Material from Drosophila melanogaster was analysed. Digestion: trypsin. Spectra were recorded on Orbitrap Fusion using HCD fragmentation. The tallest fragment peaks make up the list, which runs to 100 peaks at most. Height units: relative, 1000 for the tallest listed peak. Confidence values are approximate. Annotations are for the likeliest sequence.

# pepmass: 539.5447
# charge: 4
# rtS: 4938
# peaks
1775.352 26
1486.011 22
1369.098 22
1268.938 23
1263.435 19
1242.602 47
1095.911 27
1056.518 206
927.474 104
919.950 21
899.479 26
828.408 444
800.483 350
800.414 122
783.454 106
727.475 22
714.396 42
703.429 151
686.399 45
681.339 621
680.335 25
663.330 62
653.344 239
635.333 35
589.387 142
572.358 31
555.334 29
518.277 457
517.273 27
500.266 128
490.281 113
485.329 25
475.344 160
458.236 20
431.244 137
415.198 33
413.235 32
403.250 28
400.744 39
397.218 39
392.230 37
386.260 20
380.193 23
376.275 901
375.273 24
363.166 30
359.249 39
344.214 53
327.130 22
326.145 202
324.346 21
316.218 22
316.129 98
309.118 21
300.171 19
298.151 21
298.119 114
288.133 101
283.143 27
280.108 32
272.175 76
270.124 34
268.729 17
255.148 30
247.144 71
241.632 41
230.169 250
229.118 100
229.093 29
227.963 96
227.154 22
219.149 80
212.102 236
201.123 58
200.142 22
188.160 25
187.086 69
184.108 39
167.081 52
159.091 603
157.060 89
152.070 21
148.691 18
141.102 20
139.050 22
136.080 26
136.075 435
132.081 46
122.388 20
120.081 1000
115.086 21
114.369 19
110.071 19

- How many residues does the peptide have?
  Number of residues: 14.

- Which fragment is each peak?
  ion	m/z
immonium F	120.081
immonium Y	136.075
immonium W	159.091
internal-PN-CO	184.108
internal-VE-CO	201.123
internal-PN	212.102
internal-FV-CO	219.149
internal-NN	229.093
internal-VE	229.118
whole tag	230.169
internal-FV	247.144
internal-WI-CO	272.175
internal-EW-CO	288.133
internal-EW-H2O	298.119
internal-WI	300.171
internal-EW	316.129
a1+	316.218
internal-PNN	326.145
b1+	344.214
y1-NH3+	359.249
y1+	376.275
y5-NH3++	392.230
y5++	400.744
a2+	403.250
b2-H2O+	413.235
internal-VEW	415.198
b2+	431.244
y2+	475.344
a3+	490.281
b3-H2O+	500.266
b3+	518.277
y3-NH3+	572.358
y3+	589.387
a4+	653.344
b4-H2O+	663.330
b4+	681.339
y4-NH3+	686.399
y4+	703.429
y5-NH3+	783.454
a5+	800.414
y5+	800.483
b5+	828.408
a6+	899.479
b6+	927.474
b7+	1056.518
b8+	1242.602

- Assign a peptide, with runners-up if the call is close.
  * [TMT6plex]-NSSYFVEWIPNNVK[TMT6plex], 99%

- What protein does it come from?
  Tubulin beta-1 chain (betaTub56D, Q24560), residues 337 to 350 (shared; other genes: 3).

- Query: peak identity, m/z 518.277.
  For m/z 518.277, the assignment is b3+: the first 3 residues (NSS), charge 1+.